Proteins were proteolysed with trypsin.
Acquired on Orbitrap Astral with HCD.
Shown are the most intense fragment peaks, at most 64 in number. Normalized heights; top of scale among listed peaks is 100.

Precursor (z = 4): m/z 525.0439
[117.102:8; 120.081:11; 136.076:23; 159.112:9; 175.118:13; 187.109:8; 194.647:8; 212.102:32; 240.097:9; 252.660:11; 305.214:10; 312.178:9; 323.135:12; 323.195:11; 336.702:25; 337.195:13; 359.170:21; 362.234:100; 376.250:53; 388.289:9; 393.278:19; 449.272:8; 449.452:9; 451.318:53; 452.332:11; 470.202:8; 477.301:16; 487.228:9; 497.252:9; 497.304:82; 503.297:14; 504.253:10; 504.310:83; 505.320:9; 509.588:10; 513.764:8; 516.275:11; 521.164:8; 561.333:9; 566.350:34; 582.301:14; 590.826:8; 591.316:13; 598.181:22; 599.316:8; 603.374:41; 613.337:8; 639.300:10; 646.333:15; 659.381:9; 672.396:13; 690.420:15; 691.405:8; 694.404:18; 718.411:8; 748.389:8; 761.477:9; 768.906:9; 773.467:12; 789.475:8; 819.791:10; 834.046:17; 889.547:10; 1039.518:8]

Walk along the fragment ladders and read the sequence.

The 4+ precursor ion, m/z 525.0439, has neutral mass 2096.146 Da.

The y-ion series, read from the C-terminus, with a start of 19.018 (water plus a proton):
y1 451.318: +432.300 = K(+304.21)
y2 566.350: +115.032 = D
y3 694.404: +128.054 = Q
Intact peptide (MH+) less the final y ion: 1402.75 = a gap that this step does not resolve

Reading from the N-terminal end, the b series starts at a proton (1.007):
b1 376.250: +375.243 = A with the terminal +304.21
b2 504.310: +128.060 = Q
b3 603.374: +99.064 = V
b4 690.420: +87.046 = S
b5 789.475: +99.055 = V

Joining the ladders at b 789.475 and y 694.404: 614.28 = a gap that this step does not resolve

These steps get as far as [TMTpro]-AQVSV<614.28>QDK[TMTpro], leaving the gaps open.

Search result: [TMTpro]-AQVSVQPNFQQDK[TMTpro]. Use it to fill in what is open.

614.28 Da is QPNFQ, whose residues add up to 614.281.
The peptide's calculated mass is 2096.151 Da.

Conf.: 99%
Peak labels: y1 = 451.318, y2 = 566.350, y3 = 694.404, y7^2 = 590.826, b1 = 376.250, b2 = 504.310, b3 = 603.374, b4 = 690.420, b5 = 789.475, y7-17^2 = 582.301, y8-17^2 = 646.333, b4-18 = 672.396, a5 = 761.477, PNF internal = 359.170, QPNF internal = 487.228, immonium F = 120.081, whole tag = 305.214